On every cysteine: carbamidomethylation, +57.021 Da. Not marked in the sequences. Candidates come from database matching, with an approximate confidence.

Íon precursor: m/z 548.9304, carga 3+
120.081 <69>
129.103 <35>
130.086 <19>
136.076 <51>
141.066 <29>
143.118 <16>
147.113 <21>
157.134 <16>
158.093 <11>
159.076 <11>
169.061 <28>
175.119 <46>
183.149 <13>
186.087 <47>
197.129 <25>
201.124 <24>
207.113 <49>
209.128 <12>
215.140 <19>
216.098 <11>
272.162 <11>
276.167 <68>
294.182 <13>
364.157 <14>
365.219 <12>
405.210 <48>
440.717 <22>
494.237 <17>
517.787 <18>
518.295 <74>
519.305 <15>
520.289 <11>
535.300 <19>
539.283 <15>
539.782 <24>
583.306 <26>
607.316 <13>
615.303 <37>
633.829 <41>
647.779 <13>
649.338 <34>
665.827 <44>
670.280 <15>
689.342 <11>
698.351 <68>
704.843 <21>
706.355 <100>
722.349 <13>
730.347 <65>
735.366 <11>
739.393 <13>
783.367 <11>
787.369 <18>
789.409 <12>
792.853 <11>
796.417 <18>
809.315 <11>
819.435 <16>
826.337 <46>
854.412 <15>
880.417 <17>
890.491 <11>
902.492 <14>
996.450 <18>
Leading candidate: no confident match
Observed mass: 1643.769 Da

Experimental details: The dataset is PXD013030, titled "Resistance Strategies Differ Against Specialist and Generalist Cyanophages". Proteins extracted in 2% SDC with sonication, reduced, alkylated and digested twice with trypsin, desalted on C18 tips; label-free reverse-phase nanoLC (180 min gradient) on a Q Exactive Plus, positive mode, top-10 HCD. Conditions of this sample: organism: Synechococcus; treatment: cyanophage infection. The enzyme used for digestion was trypsin. How were the ions fragmented? By HCD.